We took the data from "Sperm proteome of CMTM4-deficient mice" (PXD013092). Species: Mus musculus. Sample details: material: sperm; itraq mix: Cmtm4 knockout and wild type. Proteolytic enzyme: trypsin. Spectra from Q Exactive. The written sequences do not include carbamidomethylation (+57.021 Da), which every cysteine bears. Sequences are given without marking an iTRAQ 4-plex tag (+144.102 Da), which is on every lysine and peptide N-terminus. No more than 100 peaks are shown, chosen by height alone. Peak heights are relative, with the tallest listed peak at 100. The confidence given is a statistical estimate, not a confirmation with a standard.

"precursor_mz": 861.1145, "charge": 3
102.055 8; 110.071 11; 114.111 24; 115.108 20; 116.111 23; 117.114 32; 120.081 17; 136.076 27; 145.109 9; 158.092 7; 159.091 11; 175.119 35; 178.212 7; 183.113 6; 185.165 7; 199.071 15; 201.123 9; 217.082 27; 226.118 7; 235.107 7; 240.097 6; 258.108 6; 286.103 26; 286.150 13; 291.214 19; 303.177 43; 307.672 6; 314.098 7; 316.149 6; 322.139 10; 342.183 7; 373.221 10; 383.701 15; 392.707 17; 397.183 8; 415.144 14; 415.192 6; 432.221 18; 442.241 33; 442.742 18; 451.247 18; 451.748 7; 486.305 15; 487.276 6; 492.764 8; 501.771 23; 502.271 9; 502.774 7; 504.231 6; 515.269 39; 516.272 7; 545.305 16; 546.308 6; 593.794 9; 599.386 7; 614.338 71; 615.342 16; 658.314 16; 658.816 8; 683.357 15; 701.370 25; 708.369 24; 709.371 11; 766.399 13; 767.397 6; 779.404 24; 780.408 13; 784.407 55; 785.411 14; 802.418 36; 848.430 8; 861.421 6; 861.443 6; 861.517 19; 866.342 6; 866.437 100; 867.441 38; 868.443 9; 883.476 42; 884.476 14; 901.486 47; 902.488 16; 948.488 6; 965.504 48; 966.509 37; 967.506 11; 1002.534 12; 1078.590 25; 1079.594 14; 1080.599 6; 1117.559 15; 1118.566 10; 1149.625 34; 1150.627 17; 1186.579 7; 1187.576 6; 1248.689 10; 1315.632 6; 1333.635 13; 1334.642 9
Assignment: QNQVSTVTDSEVALVSAYLEQR
Estimated confidence: 99%
Alternatives: none found
Modifications: only the fixed ones
Molecular formula: C107[13C]3H181N30[15N]O40
Calculated mass: 2580.3153 Da
Intensity explained: 75%
Backbone bonds with an ion: 18 of 21
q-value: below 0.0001
Stretches of unproven order: Q1-Q3, S10-E11
Assignments: 175.119 is y1, 303.177 is y2, 432.221 is y3, 545.305 is y4, 708.369 is y5, 779.404 is y6, 866.437 is y7, 965.504 is y8, 1078.590 is y9, 1149.625 is y10, 1248.689 is y11, 515.269 is b3, 614.338 is b4, 701.370 is b5, 802.418 is b6, 901.486 is b7, 1002.534 is b8, 1117.559 is b9, 1333.635 is b11, 158.092 is y1-17, 286.150 is y2-17, 415.192 is y3-17, 848.430 is y7-18, 683.357 is b5-18, 784.407 is b6-18, 883.476 is b7-18, 1186.579 is b10-18, 1315.632 is b11-18, 487.276 is a3, 183.113 is TV-18 internal, 199.071 is TD-18 internal, 201.123 is TV internal, 217.082 is TD internal, 235.107 is AY internal, 240.097 is EQ-18 internal, 258.108 is EQ internal, 316.149 is VTD internal, 322.139 is SAY internal, 102.055 is Imm-E, 136.076 is Imm-Y, 145.109 is tag ion, 114.111 is reporter, 115.108 is reporter, 116.111 is reporter, 117.114 is reporter, 516.272 is b3 isotope, 546.308 is y4 isotope, 615.342 is b4 isotope, 709.371 is y5 isotope, 780.408 is y6 isotope, 785.411 is b6-18 isotope, 867.441 is y7 isotope, 868.443 is y7 2nd isotope, 884.476 is b7-18 isotope, 902.488 is b7 isotope, 966.509 is y8 isotope, 967.506 is y8 2nd isotope, 1079.594 is y9 isotope, 1080.599 is y9 2nd isotope, 1118.566 is b9 isotope, 1150.627 is y10 isotope, 1187.576 is b10-18 isotope, 1334.642 is b11 isotope